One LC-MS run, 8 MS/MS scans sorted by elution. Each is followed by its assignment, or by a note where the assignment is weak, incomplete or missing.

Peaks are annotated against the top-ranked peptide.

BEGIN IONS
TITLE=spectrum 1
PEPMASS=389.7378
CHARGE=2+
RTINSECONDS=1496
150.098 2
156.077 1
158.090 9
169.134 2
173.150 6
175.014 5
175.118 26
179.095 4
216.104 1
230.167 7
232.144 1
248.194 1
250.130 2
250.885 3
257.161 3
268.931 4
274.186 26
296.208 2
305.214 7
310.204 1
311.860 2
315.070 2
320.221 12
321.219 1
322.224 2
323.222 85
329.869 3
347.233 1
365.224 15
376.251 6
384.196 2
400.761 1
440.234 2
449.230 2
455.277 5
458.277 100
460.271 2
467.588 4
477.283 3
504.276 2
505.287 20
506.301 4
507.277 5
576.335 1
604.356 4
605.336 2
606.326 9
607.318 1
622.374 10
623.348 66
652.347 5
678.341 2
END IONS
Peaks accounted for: nothing assigned
Possible sequences: no peptide assigned

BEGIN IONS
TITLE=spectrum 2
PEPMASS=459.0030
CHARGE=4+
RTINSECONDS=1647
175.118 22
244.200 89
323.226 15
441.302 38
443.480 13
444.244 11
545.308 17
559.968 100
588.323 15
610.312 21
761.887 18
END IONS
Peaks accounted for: nothing assigned
Possible sequences: no reliable match

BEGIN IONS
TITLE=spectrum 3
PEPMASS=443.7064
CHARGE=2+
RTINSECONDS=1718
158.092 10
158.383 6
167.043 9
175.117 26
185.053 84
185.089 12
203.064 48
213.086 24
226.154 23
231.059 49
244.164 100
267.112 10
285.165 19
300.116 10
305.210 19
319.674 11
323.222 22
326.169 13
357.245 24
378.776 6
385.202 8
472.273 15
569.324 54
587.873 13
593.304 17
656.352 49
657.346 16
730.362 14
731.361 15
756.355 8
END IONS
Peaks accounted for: nothing assigned
Possible sequences: no confident match

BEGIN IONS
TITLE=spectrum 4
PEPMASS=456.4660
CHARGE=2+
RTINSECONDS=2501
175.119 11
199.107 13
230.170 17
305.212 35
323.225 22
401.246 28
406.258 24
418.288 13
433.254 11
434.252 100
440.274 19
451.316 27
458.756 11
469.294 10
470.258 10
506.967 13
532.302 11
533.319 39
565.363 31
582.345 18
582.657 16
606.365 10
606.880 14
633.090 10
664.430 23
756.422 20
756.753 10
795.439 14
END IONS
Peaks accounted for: nothing assigned
Possible sequences: unidentified

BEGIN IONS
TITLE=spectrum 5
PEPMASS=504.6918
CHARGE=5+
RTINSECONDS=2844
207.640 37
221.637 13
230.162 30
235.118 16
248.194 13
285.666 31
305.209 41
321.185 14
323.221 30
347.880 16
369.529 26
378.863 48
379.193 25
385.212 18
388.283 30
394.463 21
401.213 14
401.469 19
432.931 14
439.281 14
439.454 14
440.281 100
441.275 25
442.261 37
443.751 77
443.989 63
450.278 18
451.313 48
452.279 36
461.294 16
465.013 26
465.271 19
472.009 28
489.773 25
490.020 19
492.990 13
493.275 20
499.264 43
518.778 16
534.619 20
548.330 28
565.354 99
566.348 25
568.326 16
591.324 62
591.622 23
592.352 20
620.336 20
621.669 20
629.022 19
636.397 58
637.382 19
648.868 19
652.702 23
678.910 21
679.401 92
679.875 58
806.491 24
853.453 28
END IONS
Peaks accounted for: nothing assigned
Possible sequences: no peptide assigned

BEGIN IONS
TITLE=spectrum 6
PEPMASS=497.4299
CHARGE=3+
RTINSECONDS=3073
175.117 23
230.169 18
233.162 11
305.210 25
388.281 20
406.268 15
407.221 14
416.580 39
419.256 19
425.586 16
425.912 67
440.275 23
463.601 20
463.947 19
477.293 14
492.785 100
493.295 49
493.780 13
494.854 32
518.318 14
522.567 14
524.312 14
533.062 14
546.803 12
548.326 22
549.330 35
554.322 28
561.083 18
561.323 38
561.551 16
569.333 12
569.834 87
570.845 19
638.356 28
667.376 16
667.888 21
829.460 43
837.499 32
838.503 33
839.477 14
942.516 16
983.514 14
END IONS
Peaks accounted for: nothing assigned
Possible sequences: unassigned

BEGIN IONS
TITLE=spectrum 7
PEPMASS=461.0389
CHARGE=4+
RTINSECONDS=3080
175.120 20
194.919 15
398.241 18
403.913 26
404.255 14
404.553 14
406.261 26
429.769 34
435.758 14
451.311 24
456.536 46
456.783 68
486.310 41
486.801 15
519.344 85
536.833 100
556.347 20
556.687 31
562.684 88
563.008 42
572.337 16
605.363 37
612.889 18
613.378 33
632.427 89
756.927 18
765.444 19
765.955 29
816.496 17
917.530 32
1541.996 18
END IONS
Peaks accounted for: nothing assigned
Possible sequences: unidentified

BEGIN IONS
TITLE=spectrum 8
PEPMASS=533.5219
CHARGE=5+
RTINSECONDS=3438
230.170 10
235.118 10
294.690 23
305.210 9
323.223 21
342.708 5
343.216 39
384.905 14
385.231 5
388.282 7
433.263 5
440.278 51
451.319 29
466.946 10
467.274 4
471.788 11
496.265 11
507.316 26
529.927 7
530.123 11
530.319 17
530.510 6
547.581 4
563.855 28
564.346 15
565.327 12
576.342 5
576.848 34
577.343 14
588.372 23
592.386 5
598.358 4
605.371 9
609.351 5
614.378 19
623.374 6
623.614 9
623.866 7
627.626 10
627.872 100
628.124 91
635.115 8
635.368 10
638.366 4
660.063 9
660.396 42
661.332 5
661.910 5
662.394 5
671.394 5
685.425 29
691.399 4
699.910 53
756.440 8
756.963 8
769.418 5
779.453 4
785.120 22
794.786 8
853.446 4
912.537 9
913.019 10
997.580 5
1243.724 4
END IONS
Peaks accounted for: nothing assigned
Possible sequences: no peptide assigned

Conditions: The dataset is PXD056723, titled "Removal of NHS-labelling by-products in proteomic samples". Organisms in this study: Homo sapiens and Bos taurus. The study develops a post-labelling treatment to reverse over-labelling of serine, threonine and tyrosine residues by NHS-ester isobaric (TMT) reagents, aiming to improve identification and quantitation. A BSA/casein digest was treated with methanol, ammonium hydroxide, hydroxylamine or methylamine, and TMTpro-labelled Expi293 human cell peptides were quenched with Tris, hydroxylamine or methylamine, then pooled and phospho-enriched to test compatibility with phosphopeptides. Sample details: strain: Expi293; material: cell line tryptic peptides; treatment: Tris quench. For digestion, trypsin was used. Which instrument and fragmentation? Orbitrap Ascend and HCD.